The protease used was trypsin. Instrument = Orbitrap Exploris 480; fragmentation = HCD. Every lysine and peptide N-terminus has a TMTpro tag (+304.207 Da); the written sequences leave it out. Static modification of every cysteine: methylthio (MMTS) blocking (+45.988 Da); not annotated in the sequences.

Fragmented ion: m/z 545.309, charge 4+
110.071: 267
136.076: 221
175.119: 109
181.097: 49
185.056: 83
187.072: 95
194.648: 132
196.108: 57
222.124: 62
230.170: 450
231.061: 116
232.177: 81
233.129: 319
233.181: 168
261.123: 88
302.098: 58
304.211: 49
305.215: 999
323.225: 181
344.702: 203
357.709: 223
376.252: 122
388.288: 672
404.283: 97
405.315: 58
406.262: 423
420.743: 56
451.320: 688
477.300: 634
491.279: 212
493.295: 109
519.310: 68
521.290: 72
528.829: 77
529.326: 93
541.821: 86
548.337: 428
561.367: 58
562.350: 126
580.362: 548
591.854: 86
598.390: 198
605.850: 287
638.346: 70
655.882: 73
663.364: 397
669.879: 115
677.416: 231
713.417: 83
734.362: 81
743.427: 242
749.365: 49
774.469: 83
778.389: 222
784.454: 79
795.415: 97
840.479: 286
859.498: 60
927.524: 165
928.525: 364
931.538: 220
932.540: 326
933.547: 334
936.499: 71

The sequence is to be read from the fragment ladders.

For the precursor at m/z 545.309 in charge state 4+, the neutral mass is 2177.207 Da.

The y-ion series, read from the C-terminus, with a start of 19.018 (water plus a proton):
y1 451.320: +432.302 = K(+304.21)
y2 580.362: +129.042 = E
y3 743.427: +163.065 = Y
y4 840.479: +97.052 = P
From the final y ion to the whole peptide (MH+): 1337.74 = a stretch that the mass alone does not identify

b ladder from the N-terminus, baseline proton = 1.007:
b1 406.262: +405.255 = T with the terminal +304.21
b2 477.300: +71.038 = A
b3 548.337: +71.037 = A
b4 663.364: +115.027 = D
b5 778.389: +115.025 = D

The complement of y 840.479 lies 560.35 from b 778.389: a gap that could be K(+304.21) + Q

Together the steps give TAADD[560.35 Da]PYEK, with each open stretch written as its mass.

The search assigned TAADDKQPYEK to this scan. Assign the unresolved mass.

The gap of 560.35 is K(tmtpro)Q, calculated 560.361.
Total: 2177.215 Da calculated, 2177.207 Da from the precursor.

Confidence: secure
Matched peaks:
m/z 136.076: Y immonium
m/z 302.098: internal ADD
m/z 305.215: whole tag
m/z 406.262: b1
m/z 420.743: y4++
m/z 451.320: y1
m/z 477.300: b2
m/z 548.337: b3
m/z 562.350: y2-H2O
m/z 580.362: y2
m/z 605.850: b6++
m/z 663.364: b4
m/z 669.879: b7++
m/z 743.427: y3
m/z 778.389: b5
m/z 840.479: y4